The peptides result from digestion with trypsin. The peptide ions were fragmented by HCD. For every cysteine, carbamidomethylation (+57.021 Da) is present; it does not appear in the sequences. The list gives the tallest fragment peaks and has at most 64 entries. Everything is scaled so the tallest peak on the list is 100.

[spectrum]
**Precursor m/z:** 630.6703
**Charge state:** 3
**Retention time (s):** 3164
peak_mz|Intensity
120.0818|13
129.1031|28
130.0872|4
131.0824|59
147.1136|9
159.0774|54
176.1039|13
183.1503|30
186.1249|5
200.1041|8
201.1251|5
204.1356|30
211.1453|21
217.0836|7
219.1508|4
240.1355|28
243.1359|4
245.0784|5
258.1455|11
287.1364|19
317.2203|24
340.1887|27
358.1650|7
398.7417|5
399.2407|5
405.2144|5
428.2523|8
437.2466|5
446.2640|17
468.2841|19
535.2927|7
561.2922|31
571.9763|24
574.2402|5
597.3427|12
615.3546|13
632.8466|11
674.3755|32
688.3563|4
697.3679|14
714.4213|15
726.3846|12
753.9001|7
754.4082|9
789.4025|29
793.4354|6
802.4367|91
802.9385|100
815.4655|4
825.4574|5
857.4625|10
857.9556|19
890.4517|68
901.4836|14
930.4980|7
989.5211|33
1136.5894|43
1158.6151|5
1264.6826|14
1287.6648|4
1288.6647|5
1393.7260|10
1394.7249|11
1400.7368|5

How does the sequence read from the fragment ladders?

With a charge of 3+, the precursor at m/z 630.6703 amounts to 1888.989 Da as a neutral molecule.

y ions in order from the C-terminus, measured from water plus a proton (19.018):
y1 147.1136: +128.0958 = K
y2 204.1356: +57.0220 = G
y3 317.2203: +113.0847 = L/I
y4 446.2640: +129.0437 = E
y5 561.2922: +115.0282 = D
y6 674.3755: +113.0833 = L/I
y7 789.4025: +115.0270 = D
y8 890.4517: +101.0492 = T
y9 989.5211: +99.0694 = V
y10 1136.5894: +147.0683 = F
y11 1264.6826: +128.0932 = K
y12 1393.7260: +129.0434 = E
Delta (MH+ - last y): 496.27 = an open gap

With a proton (1.007) as the starting point, the b ladder from the N-terminus reads:
b2 159.0774: +158.0701 = a gap (could be A + S, or G + T, in either order)
b3 287.1364: +128.0590 = Q
b? 754.4082: +467.2718 = an open gap
b? 901.4836: +147.0754 = F

The complement of y 1393.7260 lies 210.14 from b 287.1364: a gap (could be L/I + P, in either order)

So far the sequence reads (158.0701 Da)Q(210.14 Da)EKFVTDLDELGK, with masses in place of the unread parts. L stands for leucine or isoleucine, which have the same mass.

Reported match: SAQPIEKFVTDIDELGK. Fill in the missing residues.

Gap 158.0701 -> SA (158.069)
Gap 210.14 -> PI (210.137)
Calculated mass 1888.978 Da; observed 1888.989 Da.

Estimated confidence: very strong
Assignments:
mz,ion
147.1136,y1
204.1356,y2
317.2203,y3
446.2640,y4
561.2922,y5
674.3755,y6
789.4025,y7
890.4517,y8
989.5211,y9
1136.5894,y10
1264.6826,y11
632.8466,y11 2+
1393.7260,y12
697.3679,y12 2+
802.4367,y14 2+
535.2927,y14 3+
159.0774,b2
287.1364,b3
754.4082,b7
901.4836,b8
129.1031,y1-H2O
130.0872,y1-NH3
186.1249,y2-H2O
428.2523,y4-H2O
688.3563,y12-H2O 2+
793.4354,y14-H2O 2+
857.4625,y15-H2O 2+
857.9556,y15-NH3 2+
131.0824,a2
183.1503,int PI-CO
200.1041,int AQ
201.1251,int VT
211.1453,int PI
217.0836,int TD
240.1355,int EK-H2O
243.1359,int IE
245.0784,int DE
258.1455,int EK
340.1887,int PIE
358.1650,int IDE
405.2144,int EKF
468.2841,int PIEK
615.3546,int PIEKF
714.4213,int PIEKFV
120.0818,imm F
802.9385,y14 2+ 13C
1394.7249,y12 13C